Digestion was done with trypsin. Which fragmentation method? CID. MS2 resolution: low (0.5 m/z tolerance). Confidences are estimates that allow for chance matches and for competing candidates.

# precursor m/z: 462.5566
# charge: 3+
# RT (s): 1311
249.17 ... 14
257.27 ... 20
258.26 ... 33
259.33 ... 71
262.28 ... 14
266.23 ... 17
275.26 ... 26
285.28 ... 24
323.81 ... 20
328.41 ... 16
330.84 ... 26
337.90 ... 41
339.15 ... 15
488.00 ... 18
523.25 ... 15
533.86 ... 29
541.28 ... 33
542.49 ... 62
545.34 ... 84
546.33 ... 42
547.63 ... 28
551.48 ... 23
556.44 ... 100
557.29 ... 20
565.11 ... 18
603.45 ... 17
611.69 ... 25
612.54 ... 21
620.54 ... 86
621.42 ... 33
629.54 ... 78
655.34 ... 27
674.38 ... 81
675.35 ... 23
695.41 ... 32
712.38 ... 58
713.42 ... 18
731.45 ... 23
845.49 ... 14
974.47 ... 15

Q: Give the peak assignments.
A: 556.44 = b10²⁺, 620.54 = b11²⁺, 545.34 = b5, 674.38 = b6, 629.54 = y10²⁺, 712.38 = y6, 337.90 = b6²⁺, 541.28 = y4, 655.34 = y5, 275.26 = y2, 285.28 = b3, 551.48 = y9²⁺, 675.35 = b6 13C, 731.45 = b7, 257.27 = a3, 488.00 = b9²⁺, 328.41 = y5²⁺, 523.25 = y4-H2O, 974.47 = b9, 845.49 = b8

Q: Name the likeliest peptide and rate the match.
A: GARPYEGNEHQK (confidence 99%)